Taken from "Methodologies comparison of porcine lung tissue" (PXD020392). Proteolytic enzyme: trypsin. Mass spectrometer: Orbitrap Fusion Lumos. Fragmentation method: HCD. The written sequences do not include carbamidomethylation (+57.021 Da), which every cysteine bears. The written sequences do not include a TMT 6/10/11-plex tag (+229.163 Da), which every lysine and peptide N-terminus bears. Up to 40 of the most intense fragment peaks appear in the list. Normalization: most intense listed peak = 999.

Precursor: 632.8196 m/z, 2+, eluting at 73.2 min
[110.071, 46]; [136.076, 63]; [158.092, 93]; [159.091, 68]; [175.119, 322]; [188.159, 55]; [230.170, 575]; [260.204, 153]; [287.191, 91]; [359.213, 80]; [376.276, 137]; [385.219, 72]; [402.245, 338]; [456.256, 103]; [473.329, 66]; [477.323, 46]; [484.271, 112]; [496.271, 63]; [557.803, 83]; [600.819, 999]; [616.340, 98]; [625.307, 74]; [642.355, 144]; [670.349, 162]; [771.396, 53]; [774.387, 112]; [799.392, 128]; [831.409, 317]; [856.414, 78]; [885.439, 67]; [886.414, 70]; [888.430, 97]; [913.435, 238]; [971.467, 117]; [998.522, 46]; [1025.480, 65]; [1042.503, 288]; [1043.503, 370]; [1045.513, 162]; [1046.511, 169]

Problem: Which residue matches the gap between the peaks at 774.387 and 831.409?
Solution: Gap of 57.022 observed, consistent with residue mass 57.021 for glycine (G).

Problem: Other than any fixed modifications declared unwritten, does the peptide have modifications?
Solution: Yes, it bears oxidation on M2.

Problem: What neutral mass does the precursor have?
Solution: By the relation M = (m/z − 1.00728) × 2, M is 1263.625 Da.

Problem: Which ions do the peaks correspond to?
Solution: 175.119 y1, 402.245 y4, 774.387 y7, 831.409 y8, 287.191 b1, 158.092 y1-NH3, 385.219 y4-NH3, 484.271 b4-CH4SO, 670.349 b5-CH4SO, 799.392 b6-CH4SO, 856.414 b7-CH4SO, 913.435 b8-CH4SO, 600.819 parent-CH4SO++, 159.091 imm(W), 230.170 intact tag

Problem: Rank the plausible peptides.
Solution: GM[Oxidation]GGWEGGIR, probability 99%

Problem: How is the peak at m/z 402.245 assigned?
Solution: m/z 402.245 corresponds to y4, i.e. the last 4 residues (GGIR), charge 1+.